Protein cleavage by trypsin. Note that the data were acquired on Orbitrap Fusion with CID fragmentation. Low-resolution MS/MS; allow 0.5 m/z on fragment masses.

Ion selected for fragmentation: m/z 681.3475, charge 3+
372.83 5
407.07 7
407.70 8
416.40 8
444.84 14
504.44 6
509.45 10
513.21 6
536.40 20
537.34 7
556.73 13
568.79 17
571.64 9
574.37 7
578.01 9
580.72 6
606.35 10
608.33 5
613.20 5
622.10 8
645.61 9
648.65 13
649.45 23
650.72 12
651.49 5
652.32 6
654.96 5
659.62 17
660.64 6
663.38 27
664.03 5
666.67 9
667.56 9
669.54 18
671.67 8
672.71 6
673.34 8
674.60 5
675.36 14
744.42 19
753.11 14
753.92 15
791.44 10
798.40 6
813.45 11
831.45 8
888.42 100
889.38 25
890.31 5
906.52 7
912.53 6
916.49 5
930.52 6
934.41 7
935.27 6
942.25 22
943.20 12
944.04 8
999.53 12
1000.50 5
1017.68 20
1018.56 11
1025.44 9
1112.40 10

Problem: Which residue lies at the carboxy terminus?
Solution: That is arginine (R).

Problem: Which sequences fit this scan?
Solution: (tmt)-ATATVASVSHPQGPSSC(cam)R
Match confidence: 0.99
Other candidates: none

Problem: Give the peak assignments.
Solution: y5 (606.35), y6 (663.38), y7 (791.44), y8 (888.42), y8^2 (444.84), y9 (1025.44), y9^2 (513.21), y10^2 (556.73), b4 (574.37), b5 (673.34), b6 (744.42), b7 (831.45), b8 (930.52), b9 (1017.68), b10^2 (578.01), b7-H2O (813.45), b8-H2O (912.53), y8 isotope (889.38), b9 isotope (1018.56)

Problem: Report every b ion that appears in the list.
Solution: b4, b5, b6, b7, b8, b9 and b10.